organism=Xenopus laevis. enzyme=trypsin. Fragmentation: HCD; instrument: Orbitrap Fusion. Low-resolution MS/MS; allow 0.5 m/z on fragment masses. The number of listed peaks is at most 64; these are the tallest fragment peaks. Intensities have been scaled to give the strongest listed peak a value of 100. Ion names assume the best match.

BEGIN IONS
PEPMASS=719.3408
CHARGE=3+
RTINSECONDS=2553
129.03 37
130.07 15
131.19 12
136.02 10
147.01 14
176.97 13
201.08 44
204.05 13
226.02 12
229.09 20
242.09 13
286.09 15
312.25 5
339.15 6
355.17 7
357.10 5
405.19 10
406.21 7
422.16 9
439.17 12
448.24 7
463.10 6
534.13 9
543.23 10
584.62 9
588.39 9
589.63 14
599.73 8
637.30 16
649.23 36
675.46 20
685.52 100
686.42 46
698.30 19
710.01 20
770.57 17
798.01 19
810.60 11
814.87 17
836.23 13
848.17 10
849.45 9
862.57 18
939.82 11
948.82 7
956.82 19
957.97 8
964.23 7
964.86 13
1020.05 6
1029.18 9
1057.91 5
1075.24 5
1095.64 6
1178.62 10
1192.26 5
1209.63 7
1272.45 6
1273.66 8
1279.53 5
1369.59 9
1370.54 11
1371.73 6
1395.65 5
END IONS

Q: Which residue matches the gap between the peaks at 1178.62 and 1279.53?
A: The observed gap, 100.91, agrees with the residue mass of threonine (T), 101.05.

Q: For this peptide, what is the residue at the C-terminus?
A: Lysine [K].

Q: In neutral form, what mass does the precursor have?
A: Using (m/z − 1.00728) × 3, the mass is 2155.001 Da.

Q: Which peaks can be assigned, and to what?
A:
129.03: y1-H2O+
136.02: Imm-Y
147.01: y1+
201.08: a2+
229.09: b2+
286.09: b3+
405.19: a4+
422.16: y3-NH3+
439.17: y3+
534.13: a5+ or y4-H2O+
589.63: y10++
649.23: y5+
698.30: y12++
798.01: y14++
862.57: y15++
964.86: y17++
1020.05: y18-H2O++
1029.18: y18++
1178.62: y10+
1279.53: y11+

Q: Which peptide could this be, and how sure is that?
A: VEGFEEADTSNEAKPLYEK (very high)

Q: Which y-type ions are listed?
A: y1, y3, y5, y10, y11, y12, y14, y15, y17 and y18.

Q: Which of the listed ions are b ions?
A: b2 and b3.

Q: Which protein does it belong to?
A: Nuclear receptor coactivator 5 isoform X1 (XB5885308.L, A0A8J0V0Y1), residues 287 to 305; number of other genes with the same peptide: 1.

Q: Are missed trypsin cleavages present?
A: None present.